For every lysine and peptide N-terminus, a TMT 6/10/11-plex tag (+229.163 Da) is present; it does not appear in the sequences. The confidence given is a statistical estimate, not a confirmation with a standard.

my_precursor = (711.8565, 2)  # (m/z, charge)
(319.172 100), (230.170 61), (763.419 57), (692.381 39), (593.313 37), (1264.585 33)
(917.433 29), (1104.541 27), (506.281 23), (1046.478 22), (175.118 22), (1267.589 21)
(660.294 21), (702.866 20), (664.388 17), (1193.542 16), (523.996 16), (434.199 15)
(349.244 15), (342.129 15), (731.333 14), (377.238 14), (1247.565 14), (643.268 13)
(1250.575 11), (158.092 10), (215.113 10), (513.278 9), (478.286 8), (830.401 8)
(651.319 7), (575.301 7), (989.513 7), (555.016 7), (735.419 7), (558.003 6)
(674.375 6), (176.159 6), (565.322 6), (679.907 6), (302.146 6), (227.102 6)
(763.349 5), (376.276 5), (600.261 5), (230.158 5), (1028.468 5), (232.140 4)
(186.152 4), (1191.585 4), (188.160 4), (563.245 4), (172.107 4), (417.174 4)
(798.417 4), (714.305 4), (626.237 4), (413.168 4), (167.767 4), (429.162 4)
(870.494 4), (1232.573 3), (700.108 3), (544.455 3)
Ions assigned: 175.118 y(1) +R | 232.140 y(2) +G | 319.172 y(3) +S | 434.199 y(4) +D | 563.245 y(5) +E | 660.294 y(6) +P | 731.333 y(7) +A | 830.401 y(8) +V | 917.433 y(9) +S | 1046.478 y(10) +E | 377.238 b(1) +F | 506.281 b(2) +E | 593.313 b(3) +S | 692.381 b(4) +V | 763.419 b(5) +A | 989.513 b(7) +PE | 1104.541 b(8) +D | 158.092 y(1)-NH3 | 215.113 y(2)-NH3 | 302.146 y(3)-NH3 | 417.174 y(4)-NH3 | 643.268 y(6)-NH3 | 714.305 y(7)-NH3 | 1028.468 y(10)-H2O | 575.301 b(3)-H2O | 674.375 b(4)-H2O | 349.244 a(1) | 478.286 a(2) | 565.322 a(3) | 664.388 a(4) | 735.419 a(5) | 227.102 int. PE | 342.129 int. PED | 413.168 int. APED | 429.162 int. PEDS | 230.170 whole tag
Leading candidate: FESVAPEDSGR
Confidence: 99%
Other contenders: none
Error: -0.4 ppm; Intensity explained: 74%; Backbone bonds with an ion: 10 of 10; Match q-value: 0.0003; Stretches of unproven order: none

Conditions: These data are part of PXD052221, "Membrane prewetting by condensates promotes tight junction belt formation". The sample originates from Canis lupus familiaris. Conditions of this sample: strain: MDCK-II. The protease here was trypsin. Acquired on Orbitrap Fusion Lumos.